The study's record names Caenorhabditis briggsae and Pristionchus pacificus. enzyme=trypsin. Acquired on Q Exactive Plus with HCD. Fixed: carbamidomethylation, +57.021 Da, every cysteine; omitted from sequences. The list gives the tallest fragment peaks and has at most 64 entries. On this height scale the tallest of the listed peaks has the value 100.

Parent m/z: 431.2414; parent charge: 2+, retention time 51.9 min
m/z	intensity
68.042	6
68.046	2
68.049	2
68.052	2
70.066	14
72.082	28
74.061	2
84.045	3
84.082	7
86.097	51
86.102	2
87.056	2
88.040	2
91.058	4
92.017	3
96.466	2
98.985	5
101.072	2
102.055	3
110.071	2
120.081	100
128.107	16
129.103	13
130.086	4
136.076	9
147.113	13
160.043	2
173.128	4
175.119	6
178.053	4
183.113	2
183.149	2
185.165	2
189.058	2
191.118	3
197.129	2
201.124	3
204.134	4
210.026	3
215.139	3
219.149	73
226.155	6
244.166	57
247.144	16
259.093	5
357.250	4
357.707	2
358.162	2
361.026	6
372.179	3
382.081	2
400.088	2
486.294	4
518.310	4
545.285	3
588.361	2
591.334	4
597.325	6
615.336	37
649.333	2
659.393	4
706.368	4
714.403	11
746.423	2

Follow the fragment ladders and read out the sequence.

Converting the precursor at m/z 431.2414 (2+) to neutral mass gives 860.468 Da.

y-ion ladder, read starting at the C-terminus, from H2O plus a proton (19.018):
y1 147.113: +128.095 = K
y2 244.166: +97.053 = P
y3 357.250: +113.084 = L/I
y4 486.294: +129.044 = E
y5 615.336: +129.042 = E
y6 714.403: +99.067 = V
The whole peptide (MH+) lies 147.07 above the last y ion, matching F

Answer: the peptide is FVEEIPK, with calculated mass 860.464 Da. Caveat: nothing in these steps tells L from I.

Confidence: 99%
Peak identities: imm P at 70.066, imm V at 72.082, imm E-H2O at 84.045, imm K-NH3 at 84.082, imm L/I at 86.097, imm E at 102.055, imm F at 120.081, y1-H2O+ at 129.103, y1-NH3+ at 130.086, y1+ at 147.113, a2+ at 219.149, y2-H2O+ at 226.155, y2+ at 244.166, b2+ at 247.144, int. EE at 259.093, y3+ at 357.250, y6++ at 357.707, int. VEE at 358.162, int. EEI at 372.179, y4+ at 486.294, y5-H2O+ at 597.325, y5+ at 615.336, y6+ at 714.403